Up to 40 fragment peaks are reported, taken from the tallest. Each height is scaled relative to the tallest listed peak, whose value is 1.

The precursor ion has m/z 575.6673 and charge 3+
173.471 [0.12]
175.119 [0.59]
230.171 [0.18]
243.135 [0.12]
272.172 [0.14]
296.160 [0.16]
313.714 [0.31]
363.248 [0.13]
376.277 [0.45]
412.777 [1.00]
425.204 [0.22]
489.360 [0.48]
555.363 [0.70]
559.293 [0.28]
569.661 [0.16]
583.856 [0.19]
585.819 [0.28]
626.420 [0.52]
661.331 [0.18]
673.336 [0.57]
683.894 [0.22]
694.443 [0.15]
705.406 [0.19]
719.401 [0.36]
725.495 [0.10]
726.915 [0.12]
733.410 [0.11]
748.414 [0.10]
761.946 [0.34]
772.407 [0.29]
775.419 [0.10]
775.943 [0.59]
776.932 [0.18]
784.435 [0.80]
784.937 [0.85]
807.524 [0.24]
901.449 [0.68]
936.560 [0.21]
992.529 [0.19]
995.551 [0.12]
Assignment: (tmt)-EAENVELRPGLLR
Conf.: 99%
Alternatives: none close
Modifications: a TMT 6/10/11-plex tag on the N-terminus
Mass error: +1.0 ppm
Share of listed intensity explained: 54%
Backbone bonds with an ion: 8 of 12
Species: Chlamydomonas reinhardtii
Precursor neutral mass: 1723.980 Da
Termini: one end was not made by the enzyme
Order taken from the database: A2-E3, L7-R8, P9-L11
Annotation: 175.12: y1+, 555.36: y5+, 412.78: y7++, 583.86: y10++, 683.89: y12++, 559.29: b3+, 673.34: b4+, 772.41: b5+, 901.45: b6+, 585.82: b8++, 719.40: b11++, 775.94: b12++, 694.44: y6-NH3+, 807.52: y7-NH3+, 936.56: y8-NH3+, 569.66: prec-H2O+++, 243.14: int EL, 230.17: intact tag

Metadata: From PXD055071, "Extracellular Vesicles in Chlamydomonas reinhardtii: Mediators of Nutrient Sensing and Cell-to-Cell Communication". The sample under study is from Chlamydomonas reinhardtii. The sample: material: extracellular vesicles from culture medium. Proteolysis was carried out with trypsin. For these measurements the instrument was Orbitrap Fusion and fragmentation was done by HCD.